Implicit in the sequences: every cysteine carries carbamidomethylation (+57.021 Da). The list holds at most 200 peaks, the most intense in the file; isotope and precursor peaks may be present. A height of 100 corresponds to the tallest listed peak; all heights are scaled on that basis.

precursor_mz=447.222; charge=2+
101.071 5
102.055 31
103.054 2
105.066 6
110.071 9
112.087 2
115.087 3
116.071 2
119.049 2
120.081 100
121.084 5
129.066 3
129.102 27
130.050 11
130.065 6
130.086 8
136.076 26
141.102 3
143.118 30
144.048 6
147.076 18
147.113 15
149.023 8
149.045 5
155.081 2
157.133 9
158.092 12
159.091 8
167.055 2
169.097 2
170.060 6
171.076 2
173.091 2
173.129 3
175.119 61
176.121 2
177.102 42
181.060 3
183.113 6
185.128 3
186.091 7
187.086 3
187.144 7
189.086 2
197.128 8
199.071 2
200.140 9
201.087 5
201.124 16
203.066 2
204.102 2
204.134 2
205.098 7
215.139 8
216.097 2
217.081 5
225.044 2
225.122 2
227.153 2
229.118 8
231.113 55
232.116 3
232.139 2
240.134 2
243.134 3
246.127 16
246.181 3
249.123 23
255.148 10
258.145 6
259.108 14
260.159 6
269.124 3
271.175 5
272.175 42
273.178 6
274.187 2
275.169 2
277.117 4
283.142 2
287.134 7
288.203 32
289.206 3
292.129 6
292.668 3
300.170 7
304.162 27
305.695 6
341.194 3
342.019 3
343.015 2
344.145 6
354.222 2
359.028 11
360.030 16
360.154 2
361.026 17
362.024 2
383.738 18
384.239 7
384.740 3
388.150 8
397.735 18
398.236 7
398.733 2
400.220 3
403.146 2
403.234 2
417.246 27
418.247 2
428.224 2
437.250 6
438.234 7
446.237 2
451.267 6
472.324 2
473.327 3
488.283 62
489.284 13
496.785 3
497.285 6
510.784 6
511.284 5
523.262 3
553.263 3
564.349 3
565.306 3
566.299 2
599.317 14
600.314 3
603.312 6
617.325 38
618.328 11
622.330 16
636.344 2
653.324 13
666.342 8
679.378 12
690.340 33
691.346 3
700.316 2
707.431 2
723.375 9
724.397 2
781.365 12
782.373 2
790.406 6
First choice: EFEAIER
Confidence: strong
Formula: C39H60N10O14
Calculated mass: 892.4290 Da
Backbone bonds with an ion: 5 of 6
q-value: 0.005
Protein: Cleavage and polyadenylation specificity factor subunit 1 (Cpsf1, Q9EPU4)
Precursor neutral mass: 892.429 Da
Order taken from the database: E1-F2
Ion assignments: 102.055 is a1, 112.087 is imm(R-NH3), 120.081 is imm(F), 121.084 is imm(F) M+1, 158.092 is y1-NH3, 175.119 is y1, 176.121 is y1 M+1, 249.123 is a2, 259.108 is b2-H2O, 277.117 is b2, 287.134 is y2-NH3, 304.162 is y2, 388.150 is b3-H2O, 400.220 is y3-NH3, 417.246 is y3, 418.247 is y3 M+1, 488.283 is y4, 489.284 is y4 M+1, 599.317 is y5-H2O, 617.325 is y5, 618.328 is y5 M+1

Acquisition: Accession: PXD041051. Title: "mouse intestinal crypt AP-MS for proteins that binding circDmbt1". The sample analysed here came from Mus musculus. Recorded for this sample: material: intestinal crypt protein extract; treatment: circDmbt1 RNA probe pull-down; extract: biotin RNA probe pull-down eluate. The digesting enzyme was trypsin. Instrument: Q Exactive; fragmentation: HCD.